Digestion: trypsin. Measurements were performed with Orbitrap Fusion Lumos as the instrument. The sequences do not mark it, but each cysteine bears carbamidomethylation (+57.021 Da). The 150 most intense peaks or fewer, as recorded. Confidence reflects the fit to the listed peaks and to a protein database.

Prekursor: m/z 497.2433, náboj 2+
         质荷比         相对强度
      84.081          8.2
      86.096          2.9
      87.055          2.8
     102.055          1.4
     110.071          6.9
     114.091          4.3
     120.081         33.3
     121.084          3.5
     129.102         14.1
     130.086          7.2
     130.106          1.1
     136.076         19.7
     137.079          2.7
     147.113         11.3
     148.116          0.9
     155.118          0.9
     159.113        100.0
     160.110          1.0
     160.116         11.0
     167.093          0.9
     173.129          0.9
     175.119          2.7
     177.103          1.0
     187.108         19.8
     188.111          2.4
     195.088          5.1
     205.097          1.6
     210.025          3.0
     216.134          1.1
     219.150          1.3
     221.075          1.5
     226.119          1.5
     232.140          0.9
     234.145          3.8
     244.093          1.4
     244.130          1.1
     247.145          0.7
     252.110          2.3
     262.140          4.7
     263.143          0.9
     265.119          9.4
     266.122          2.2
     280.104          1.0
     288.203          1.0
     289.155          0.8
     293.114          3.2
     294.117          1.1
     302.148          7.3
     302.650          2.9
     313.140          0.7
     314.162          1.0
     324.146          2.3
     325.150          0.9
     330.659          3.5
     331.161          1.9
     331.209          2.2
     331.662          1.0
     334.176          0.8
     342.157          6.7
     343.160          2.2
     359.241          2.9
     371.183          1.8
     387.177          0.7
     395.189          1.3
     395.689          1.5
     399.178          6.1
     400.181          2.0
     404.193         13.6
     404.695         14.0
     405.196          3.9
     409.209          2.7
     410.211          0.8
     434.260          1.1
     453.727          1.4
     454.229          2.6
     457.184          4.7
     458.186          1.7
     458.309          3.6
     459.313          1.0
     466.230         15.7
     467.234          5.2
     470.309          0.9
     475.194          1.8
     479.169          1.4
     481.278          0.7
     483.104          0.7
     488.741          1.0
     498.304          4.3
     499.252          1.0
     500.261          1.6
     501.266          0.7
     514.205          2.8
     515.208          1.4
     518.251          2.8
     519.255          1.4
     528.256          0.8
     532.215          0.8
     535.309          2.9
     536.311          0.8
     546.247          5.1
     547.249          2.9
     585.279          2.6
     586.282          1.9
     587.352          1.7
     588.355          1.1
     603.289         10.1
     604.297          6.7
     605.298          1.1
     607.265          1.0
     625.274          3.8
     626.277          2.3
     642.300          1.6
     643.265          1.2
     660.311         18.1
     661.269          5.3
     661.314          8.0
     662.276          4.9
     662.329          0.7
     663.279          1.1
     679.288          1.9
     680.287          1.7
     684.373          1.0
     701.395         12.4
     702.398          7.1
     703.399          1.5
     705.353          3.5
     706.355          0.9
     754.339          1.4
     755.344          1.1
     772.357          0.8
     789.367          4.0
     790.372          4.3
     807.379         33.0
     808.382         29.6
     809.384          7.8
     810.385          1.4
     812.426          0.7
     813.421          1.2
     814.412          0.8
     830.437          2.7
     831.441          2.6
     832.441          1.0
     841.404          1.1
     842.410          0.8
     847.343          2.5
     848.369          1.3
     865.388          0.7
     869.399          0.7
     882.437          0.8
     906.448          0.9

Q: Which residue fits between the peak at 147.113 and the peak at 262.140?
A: Between the peaks lies a gap of 115.027, matching aspartate (D), for which the residue mass is 115.027.

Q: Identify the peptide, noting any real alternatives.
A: SVFGHGFDK
Probability: 0.99
Competing matches: none

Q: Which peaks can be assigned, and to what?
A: 159.113 is a2 | 120.081 is imm(F) | 807.379 is y7 | 808.382 is y7 isotope | 187.108 is b2 | 660.311 is y6 | 466.230 is y4 | 129.102 is y1-H2O | 404.695 is y7++ isotope | 404.193 is y7++ | 147.113 is y1 | 160.116 is a2 isotope | 603.289 is y5 | 84.081 is imm(K-NH3) | 661.314 is y6 isotope | 809.384 is y7 2nd isotope | 302.148 is y5++ | 130.086 is y1-NH3 | 110.071 is imm(H) | 342.157 is internal-FGH | 604.297 is y5 isotope | 399.178 is internal-FGHG | 467.234 is y4 isotope | 195.088 is internal-GH | 262.140 is y2 | 457.184 is internal-HGFD | 789.367 is y7-H2O | 405.196 is y7++ 2nd isotope | 121.084 is imm(F) isotope | 330.659 is y6++ | 302.650 is y5++ isotope | 409.209 is y3 | 585.279 is b6 | 188.111 is b2 isotope | 252.110 is internal-GHG | 343.160 is internal-FGH isotope | 400.181 is internal-FGHG isotope | 331.161 is y6++ isotope | 586.282 is b6 isotope | 458.186 is internal-HGFD isotope | 642.300 is y6-H2O | 205.097 is internal-FG | 500.261 is a5 | 453.727 is y8++ | 810.385 is y7 3rd isotope | 395.189 is y7-H2O++ | 219.150 is internal-VF-CO | 605.298 is y5 2nd isotope | 130.106 is y1-H2O isotope | 244.130 is y2-H2O | 177.103 is internal-FG-CO | 331.662 is y6++ 2nd isotope | 167.093 is internal-GH-CO | 263.143 is y2 isotope | 906.448 is y8 | 148.116 is y1 isotope | 410.211 is y3 isotope | 528.256 is b5 | 334.176 is b3 | 247.145 is internal-VF | 501.266 is a5 isotope

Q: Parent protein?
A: DUF2179 domain-containing protein (CTM53_05000, A0AAJ3RTN7), residues 282 to 290 (not unique: other genes encoding it, 12).

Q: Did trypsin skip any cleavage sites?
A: Count: 0.

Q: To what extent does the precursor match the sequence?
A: Calculated m/z: 497.2431; error: +0.5 ppm.

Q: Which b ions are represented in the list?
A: b2, b3, b5 and b6.